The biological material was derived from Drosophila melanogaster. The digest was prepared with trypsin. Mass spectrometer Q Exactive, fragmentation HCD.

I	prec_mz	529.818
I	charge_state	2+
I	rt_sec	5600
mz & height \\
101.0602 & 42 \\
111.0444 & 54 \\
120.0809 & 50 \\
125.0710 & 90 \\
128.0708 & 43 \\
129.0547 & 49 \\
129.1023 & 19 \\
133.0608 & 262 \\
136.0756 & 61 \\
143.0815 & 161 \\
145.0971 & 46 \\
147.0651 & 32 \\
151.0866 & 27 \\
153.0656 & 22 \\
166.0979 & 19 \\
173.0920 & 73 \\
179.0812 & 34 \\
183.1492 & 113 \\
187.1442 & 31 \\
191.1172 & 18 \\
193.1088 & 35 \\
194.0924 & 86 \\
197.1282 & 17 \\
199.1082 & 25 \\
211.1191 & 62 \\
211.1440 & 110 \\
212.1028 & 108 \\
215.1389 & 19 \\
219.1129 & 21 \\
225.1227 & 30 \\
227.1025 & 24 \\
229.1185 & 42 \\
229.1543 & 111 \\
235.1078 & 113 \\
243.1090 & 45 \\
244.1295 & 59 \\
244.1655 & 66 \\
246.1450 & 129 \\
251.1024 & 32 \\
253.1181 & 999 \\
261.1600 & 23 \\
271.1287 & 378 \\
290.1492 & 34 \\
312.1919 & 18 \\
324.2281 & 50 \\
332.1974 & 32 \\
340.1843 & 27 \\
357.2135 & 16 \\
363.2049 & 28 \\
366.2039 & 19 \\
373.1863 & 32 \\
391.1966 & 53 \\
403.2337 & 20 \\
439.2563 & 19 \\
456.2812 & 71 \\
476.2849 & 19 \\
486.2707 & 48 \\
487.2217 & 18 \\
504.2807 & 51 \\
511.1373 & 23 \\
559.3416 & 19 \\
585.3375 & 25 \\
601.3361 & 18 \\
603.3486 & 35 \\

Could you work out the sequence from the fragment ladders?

The precursor, m/z 529.818 with charge state 2+, has neutral mass 1057.621 Da.

Take water plus a proton (19.018) as the start and read the y series from the C-terminus:
y1 133.0608: +114.0430 = N
y2 246.1450: +113.0842 = L/I
y4 456.2812: +210.1362 = a gap that may be L/I + P (this step gives no order)
MH+ exceeds the last y ion by 602.35, corresponding to a gap, not read here

b ladder, starting at 1.007 for a proton, read from the N-terminus:
b2 173.0920: +172.0847 = a gap that may be A + T (this step gives no order)
b3 244.1295: +71.0375 = A
b4 391.1966: +147.0671 = F
b5 504.2807: +113.0841 = L/I
b6 603.3486: +99.0679 = V

What the steps support is [gap 172.0847]AFLV[gap 210.1362]LN; they leave the rest open. Read L as L or I.

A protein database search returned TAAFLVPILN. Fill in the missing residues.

172.0847: TA, 172.085 by calculation
210.1362: PI, 210.137 by calculation
The peptide's calculated mass is 1057.617 Da.

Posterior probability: 0.99
Ion assignments: 120.08 -> Imm-F; 133.06 -> y1; 145.10 -> a2; 173.09 -> b2; 229.12 -> y2-NH3; 244.13 -> b3; 246.15 -> y2; 290.15 -> internal AAF; 324.23 -> internal PIL; 332.20 -> internal AFL; 363.20 -> a4; 373.19 -> b4-H2O; 391.20 -> b4; 403.23 -> internal AAFL; 439.26 -> y4-NH3; 456.28 -> y4; 476.28 -> a5; 486.27 -> b5-H2O; 504.28 -> b5; 585.34 -> b6-H2O; 603.35 -> b6